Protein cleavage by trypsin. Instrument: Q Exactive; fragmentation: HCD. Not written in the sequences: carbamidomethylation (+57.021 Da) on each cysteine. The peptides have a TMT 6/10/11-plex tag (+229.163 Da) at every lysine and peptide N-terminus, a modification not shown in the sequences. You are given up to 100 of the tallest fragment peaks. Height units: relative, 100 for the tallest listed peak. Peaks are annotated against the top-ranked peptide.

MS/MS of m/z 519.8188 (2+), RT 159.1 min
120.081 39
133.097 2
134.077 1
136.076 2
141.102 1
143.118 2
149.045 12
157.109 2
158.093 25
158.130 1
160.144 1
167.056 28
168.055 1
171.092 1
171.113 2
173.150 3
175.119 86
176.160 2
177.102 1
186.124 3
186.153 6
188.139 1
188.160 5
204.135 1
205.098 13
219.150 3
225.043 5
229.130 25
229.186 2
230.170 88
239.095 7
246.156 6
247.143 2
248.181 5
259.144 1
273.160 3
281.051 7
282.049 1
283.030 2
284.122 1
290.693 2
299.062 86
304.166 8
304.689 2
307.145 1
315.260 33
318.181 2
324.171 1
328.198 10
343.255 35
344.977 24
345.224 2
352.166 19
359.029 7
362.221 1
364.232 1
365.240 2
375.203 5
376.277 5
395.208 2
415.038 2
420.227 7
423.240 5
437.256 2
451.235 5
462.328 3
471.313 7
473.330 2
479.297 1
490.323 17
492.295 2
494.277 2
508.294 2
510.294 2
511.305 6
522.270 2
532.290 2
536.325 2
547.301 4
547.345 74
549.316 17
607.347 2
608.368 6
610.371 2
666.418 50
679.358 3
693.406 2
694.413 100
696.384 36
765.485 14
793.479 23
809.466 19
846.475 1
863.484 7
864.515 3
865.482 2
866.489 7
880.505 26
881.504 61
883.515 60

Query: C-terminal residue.
The residue is arginine (R).

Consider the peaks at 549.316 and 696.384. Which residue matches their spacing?
For a gap of 147.068, the match is phenylalanine (F), with residue mass 147.068.

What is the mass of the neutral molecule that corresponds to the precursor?
The m/z less the proton mass (1.00728), all multiplied by 2, is 1037.623 Da.

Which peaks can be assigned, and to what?
120.081 = imm. F, 143.118 = VA-CO internal, 157.109 = y1-H2O, 158.093 = y1-NH3, 171.113 = VA internal, 175.119 = y1, 177.102 = FG-CO internal, 205.098 = FG internal, 219.150 = FV-CO internal, 229.130 = y2-NH3, 230.170 = intact tag, 246.156 = y2, 247.143 = FV internal, 304.166 = GFV internal, 315.260 = a1, 318.181 = FVA internal, 328.198 = y3-NH3, 343.255 = b1, 345.224 = y3, 352.166 = FGF internal, 375.203 = GFVA internal, 451.235 = FGFV internal, 462.328 = a2, 490.323 = b2, 492.295 = y4, 511.305 = precursor-NH3²⁺, 532.290 = y5-NH3, 547.345 = b3, 549.316 = y5, 666.418 = a4, 679.358 = y6-NH3, 694.413 = b4, 696.384 = y6, 765.485 = a5, 793.479 = b5, 864.515 = b6

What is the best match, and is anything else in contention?
LFGFVAR
Probability: 99%
Next best: none in contention

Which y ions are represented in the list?
y1, y2, y3, y4, y5 and y6.